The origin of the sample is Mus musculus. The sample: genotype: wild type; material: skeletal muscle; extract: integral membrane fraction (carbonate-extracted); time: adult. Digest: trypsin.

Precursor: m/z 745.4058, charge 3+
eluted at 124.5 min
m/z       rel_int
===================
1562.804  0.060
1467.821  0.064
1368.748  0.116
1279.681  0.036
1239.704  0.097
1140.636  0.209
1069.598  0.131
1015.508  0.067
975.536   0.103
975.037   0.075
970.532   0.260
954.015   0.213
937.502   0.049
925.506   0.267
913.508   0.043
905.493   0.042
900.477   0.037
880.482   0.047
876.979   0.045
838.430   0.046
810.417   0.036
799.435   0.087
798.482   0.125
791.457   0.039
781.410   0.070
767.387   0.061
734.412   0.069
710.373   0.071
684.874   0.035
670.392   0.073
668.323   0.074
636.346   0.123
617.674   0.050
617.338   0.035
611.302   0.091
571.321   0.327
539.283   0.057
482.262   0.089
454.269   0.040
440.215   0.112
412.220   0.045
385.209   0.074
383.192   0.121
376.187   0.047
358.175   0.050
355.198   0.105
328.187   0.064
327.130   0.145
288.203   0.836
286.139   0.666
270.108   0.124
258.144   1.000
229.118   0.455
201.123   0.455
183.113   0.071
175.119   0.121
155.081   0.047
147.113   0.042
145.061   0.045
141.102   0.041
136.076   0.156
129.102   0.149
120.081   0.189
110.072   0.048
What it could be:
1. [Carbamidomethyl]-DIVPGDIVEVAVGDKVPADIR	uncertain
2. D[Carbamidomethyl]IVPGDIVEVAVGDKVPADIR	outside chance
3. DIVPGD[Carbamidomethyl]IVEVAVGDKVPADIR	outside chance
4. DIVPGD[Carbamidomethyl]IVEVAVGDKVPADLR	outside chance
Peak identities for the first candidate: [(175.119, "y1"), (288.203, "y2"), (571.321, "y5"), (670.392, "y6"), (798.482, "y7"), (913.508, "y8"), (970.532, "y9"), (1069.598, "y10"), (1140.636, "y11"), (1239.704, "y12"), (1368.748, "y13"), (684.874, "y13(2+)"), (1467.821, "y14"), (734.412, "y14(2+)"), (876.979, "y17(2+)"), (925.506, "y18(2+)"), (617.338, "y18(3+)"), (975.037, "y19(2+)"), (286.139, "b2"), (385.209, "b3"), (482.262, "b4"), (539.283, "b5"), (767.387, "b7"), (145.061, "a1"), (258.144, "a2"), (454.269, "a4"), (155.081, "internal PG"), (201.123, "internal DI-CO"), (229.118, "internal DI"), (270.108, "internal PGD"), (328.187, "internal DIV"), (383.192, "internal PGDI"), (611.302, "internal PGDIVE"), (617.674, "y18(3+) M+1"), (975.536, "y19(2+) M+1")]